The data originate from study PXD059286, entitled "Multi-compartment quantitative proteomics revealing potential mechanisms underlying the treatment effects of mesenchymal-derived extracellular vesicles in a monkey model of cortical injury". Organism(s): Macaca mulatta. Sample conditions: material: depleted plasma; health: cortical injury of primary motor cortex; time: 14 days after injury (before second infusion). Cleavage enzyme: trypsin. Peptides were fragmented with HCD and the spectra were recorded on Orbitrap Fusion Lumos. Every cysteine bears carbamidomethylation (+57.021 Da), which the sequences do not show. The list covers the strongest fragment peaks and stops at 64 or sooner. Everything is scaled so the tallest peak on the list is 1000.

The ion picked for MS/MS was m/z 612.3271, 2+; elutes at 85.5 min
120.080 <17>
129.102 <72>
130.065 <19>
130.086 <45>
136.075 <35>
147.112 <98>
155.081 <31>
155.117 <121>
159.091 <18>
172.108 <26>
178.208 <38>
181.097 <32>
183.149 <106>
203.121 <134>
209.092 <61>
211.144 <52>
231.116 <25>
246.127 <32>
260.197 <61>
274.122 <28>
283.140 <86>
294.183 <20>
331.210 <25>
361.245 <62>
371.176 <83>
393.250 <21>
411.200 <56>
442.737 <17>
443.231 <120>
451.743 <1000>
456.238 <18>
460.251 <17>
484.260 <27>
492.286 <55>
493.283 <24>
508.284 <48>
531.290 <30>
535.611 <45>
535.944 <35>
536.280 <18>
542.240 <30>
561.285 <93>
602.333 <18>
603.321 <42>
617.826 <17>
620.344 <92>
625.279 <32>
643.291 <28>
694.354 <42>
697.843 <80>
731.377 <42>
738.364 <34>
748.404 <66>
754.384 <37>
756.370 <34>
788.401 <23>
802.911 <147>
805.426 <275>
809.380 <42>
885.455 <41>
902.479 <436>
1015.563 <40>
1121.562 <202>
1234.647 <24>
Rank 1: (pyro)-QPLPGQQMTLK (confidence 0.99)
Modifications: cyclisation to pyroglutamate on the N-terminus
Chemical formula: C54H90N14O16S
Calculated mass: 1222.6380 Da
Precursor mass error: +1.3 ppm
Intensity explained: 66%
Precursor neutral mass: 1222.640 Da
Stretches of unproven order: Q1-P2
Peak labels: y1-H2O (129.102) | y1-NH3 (130.086) | y1 (147.112) | int. PG (155.081) | a2 (181.097) | int. PL-CO (183.149) | b2 (209.092) | int. PL (211.144) | y2 (260.197) | int. PGQ (283.140) | a3 (294.183) | y3 (361.245) | int. PGQQ (411.200) | y8-H2O(2+) (442.737) | y8-NH3(2+) (443.231) | y8(2+) (451.743) | y4 (492.286) | y9(2+) (508.284) | int. PGQQM (542.240) | y5-H2O (602.333) | parent-H2O(2+) (603.321) | y5 (620.344) | int. PGQQMT (643.291) | y6-NH3 (731.377) | y6 (748.404) | y7-NH3 (788.401) | y7 (805.426) | y8-NH3 (885.455) | y8 (902.479) | y9 (1015.563)